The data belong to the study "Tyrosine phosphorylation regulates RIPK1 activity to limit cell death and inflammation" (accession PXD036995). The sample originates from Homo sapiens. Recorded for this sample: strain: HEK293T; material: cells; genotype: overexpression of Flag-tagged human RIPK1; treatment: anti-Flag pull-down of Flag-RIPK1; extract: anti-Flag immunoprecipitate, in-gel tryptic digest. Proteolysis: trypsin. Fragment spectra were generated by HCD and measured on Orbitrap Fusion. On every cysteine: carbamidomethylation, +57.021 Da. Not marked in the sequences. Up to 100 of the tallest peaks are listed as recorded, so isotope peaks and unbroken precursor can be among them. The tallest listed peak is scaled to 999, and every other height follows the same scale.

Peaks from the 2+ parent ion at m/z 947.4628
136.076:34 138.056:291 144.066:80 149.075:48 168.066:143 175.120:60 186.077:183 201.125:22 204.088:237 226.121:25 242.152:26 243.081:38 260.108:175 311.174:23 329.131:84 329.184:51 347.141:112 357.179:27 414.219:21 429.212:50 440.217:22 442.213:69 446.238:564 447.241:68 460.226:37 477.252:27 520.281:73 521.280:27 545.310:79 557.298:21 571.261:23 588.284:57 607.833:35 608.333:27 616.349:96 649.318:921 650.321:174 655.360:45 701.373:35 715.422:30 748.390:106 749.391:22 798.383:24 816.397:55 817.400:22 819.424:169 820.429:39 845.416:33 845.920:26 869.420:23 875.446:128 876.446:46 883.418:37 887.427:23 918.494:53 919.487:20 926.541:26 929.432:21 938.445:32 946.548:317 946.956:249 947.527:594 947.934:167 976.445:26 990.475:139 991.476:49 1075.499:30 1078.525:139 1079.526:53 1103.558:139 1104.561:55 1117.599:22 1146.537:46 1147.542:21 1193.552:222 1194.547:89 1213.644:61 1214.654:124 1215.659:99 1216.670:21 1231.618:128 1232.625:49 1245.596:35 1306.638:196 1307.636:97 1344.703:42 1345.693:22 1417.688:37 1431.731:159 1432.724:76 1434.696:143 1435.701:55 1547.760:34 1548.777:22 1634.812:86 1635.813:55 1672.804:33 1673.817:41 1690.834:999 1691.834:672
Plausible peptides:
#1 MQSLQLDCVAVPSSR + O-linked sugar of composition HexNAc1 (+203.079 Da) (site open), probability 0.90
Measured neutral mass: 1892.911 Da
Labelled peaks:
- y(1) +R, 175.12
- y(4) +PSS, 446.24
- y(5) +V, 545.31
- y(6) +A, 616.35
- y(8) +CV, 875.45
- y(9) +D, 990.48
- y(10) +L, 1103.56
- y(11) +Q, 1231.62
- y(12) +L, 1344.70
- y(13) +S, 1431.73
- b(2) +MQ, 260.11
- b(3) +S, 347.14
- b(4) +L, 460.23
- b(5) +Q, 588.28
- b(6) +L, 701.37
- b(7) +D, 816.40
- b(9) +CV, 1075.50
- b(10) +A, 1146.54
- b(11) +V, 1245.60
- y(4)-17, 429.21
- b(2)-17, 243.08
- b(3)-18, 329.13
- b(4)-18, 442.21
- b(5)-17, 571.26
- b(7)-18, 798.38
- oxonium HexNAc fragment, 138.06
- oxonium HexNAc fragment, 144.07
- oxonium HexNAc-2H2O, 168.07
- oxonium HexNAc-H2O, 186.08
- oxonium HexNAc, 204.09
- Y0, 1690.83
- int. SL, 201.13
- int. LQ, 242.15
- int. QSL-18, 311.17
- int. QSL, 329.18
- int. QLD, 357.18
- y(4) isotope, 447.24
- b(7) isotope, 817.40
- y(8) isotope, 876.45
- y(9) isotope, 991.48
- y(10) isotope, 1104.56
- b(10) isotope, 1147.54
- y(11) isotope, 1232.63
- y(13) isotope, 1432.72
- Y0 isotope, 1691.83